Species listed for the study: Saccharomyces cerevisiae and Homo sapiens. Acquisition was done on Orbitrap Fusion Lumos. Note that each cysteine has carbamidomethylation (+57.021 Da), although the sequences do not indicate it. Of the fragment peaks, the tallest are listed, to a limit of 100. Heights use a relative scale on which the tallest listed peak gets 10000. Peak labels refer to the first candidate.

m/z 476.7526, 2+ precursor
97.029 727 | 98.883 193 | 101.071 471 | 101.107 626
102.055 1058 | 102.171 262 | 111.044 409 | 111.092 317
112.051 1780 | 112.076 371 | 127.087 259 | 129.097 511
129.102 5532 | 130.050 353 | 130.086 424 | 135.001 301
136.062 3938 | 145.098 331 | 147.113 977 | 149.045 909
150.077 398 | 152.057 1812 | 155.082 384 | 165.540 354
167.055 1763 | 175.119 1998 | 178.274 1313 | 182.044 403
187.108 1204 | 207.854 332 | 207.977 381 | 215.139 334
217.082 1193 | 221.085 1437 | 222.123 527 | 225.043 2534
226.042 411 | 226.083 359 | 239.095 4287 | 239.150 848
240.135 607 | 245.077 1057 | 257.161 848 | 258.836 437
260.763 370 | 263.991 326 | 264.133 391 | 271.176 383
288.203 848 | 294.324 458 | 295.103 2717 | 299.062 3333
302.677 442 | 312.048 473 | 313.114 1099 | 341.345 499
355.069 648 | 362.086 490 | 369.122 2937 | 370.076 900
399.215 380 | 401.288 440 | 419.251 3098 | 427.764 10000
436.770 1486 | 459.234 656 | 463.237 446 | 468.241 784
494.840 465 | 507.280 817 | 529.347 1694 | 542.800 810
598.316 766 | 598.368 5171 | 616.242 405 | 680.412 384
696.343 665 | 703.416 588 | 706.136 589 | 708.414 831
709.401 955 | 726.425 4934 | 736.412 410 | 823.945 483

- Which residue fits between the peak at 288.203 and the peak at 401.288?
  The separation is 113.085, consistent with leucine or isoleucine (L/I) at residue mass 113.084.

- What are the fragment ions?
  175.119 is y1 +R, 288.203 is y2 +L, 401.288 is y3 +I, 529.347 is y4 +Q, 696.343 is y5 +S[Phospho], 257.161 is b2 +KQ, 271.176 is y2-NH3, 598.368 is y5-H3PO4, 726.425 is y6-H3PO4, 239.150 is b2-H2O, 240.135 is b2-NH3, 680.412 is b6-H3PO4, 101.107 is a1, 427.764 is parent-H3PO4^2, 468.241 is parent-NH3^2, 101.071 is immonium Q

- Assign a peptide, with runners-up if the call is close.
  KQS[Phospho]QILR - 99%

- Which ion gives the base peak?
  Peak at m/z 427.764, assigned parent-H3PO4^2: the whole peptide after loss of phosphoric acid.